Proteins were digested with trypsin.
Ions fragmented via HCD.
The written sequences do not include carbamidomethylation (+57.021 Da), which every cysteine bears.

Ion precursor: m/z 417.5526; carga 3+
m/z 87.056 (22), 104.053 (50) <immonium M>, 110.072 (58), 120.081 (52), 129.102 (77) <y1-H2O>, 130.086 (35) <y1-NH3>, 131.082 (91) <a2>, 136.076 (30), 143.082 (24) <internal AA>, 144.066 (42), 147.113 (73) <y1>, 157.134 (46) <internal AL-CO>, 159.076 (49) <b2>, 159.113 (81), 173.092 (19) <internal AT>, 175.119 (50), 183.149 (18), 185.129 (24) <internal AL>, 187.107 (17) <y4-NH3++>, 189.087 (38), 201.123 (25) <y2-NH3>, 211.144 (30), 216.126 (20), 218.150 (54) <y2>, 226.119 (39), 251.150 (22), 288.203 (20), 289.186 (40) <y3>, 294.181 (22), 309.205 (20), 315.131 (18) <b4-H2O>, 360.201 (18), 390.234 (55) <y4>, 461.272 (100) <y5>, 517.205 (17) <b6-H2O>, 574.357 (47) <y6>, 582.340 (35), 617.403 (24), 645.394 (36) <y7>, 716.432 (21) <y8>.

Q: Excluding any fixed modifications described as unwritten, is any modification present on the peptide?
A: Modifications to report: none.

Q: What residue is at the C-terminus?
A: K = lysine.

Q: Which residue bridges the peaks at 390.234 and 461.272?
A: That is a gap of 71.038, so it matches alanine (A) (residue mass 71.037).

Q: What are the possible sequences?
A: SASSMAAALATAAK (99%)